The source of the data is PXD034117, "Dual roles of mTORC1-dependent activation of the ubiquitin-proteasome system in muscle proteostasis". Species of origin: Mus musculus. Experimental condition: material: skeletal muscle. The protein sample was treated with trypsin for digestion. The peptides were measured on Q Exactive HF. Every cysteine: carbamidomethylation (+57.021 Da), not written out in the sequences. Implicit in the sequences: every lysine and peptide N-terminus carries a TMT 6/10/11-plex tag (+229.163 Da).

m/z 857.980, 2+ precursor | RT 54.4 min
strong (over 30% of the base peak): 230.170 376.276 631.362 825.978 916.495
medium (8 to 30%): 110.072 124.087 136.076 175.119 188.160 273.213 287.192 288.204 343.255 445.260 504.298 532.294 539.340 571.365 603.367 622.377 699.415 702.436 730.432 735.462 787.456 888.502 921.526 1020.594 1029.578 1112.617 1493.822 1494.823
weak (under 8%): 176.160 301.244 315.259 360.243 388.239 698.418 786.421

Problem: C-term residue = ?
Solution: Lysine (K).

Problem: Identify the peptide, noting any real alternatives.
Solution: GTGSVVGELM[+15.9949]YK (99%)

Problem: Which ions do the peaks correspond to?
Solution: 376.276: y1 | 539.340: y2 | 287.192: b1 | 388.239: b2 | 445.260: b3 | 532.294: b4 | 631.362: b5 | 730.432: b6 | 787.456: b7 | 916.495: b8 | 1029.578: b9 | 622.377: y3-64 | 735.462: y4-64 | 921.526: y6-64 | 1020.594: y7-64 | 1112.617: b10-64 | 360.243: a2 | 504.298: a4 | 603.367: a5 | 702.436: a6 | 888.502: a8 | 825.978: precursor-64(2+) | 136.076: immonium Y | 230.170: intact tag

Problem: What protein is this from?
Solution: Electrogenic aspartate/glutamate antiporter SLC25A12, mitochondrial (Slc25a12, Q8BH59), residues 359 to 370.

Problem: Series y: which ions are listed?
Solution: y1 and y2.

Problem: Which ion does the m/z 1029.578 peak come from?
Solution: At m/z 1029.578: b9, corresponding to the first 9 residues (GTGSVVGEL), charge 1+.